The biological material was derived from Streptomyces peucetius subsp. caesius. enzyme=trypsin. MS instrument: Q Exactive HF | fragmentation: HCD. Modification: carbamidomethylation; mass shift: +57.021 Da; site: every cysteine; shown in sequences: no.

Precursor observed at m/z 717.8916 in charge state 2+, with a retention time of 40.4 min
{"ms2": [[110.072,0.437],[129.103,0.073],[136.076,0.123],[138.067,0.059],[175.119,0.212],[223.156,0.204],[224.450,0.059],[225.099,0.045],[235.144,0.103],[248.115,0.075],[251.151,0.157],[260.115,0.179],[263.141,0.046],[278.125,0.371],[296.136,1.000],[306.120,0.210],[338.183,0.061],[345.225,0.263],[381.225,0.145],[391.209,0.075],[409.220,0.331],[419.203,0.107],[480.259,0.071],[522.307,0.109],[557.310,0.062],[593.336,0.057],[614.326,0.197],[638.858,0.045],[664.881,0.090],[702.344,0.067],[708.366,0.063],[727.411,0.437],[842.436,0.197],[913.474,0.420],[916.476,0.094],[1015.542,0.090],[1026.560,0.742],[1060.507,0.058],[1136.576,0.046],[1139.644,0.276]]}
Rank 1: ASHILADLGPDAVR
Confidence in the match: very strong, 99%
Runners-up: none
Formula: C62H103N19O20
Theoretical neutral mass: 1433.7627 Da
Share of listed intensity explained: 79%
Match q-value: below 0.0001
Measured neutral mass: 1433.769 Da
Annotation: {"H immonium": 110.072, "y1": 175.119, "internal-HI-CO": 223.156, "internal-SH": 225.099, "internal-HI": 251.151, "b3-H2O": 278.125, "b3": 296.136, "internal-SHI": 338.183, "y3": 345.225, "a4": 381.225, "b4-H2O": 391.209, "b4": 409.220, "b5": 522.307, "y5": 557.310, "b6": 593.336, "y6": 614.326, "y12(2+)": 638.858, "b7": 708.366, "y7": 727.411, "y8": 842.436, "y9": 913.474, "y10": 1026.560, "y11": 1139.644}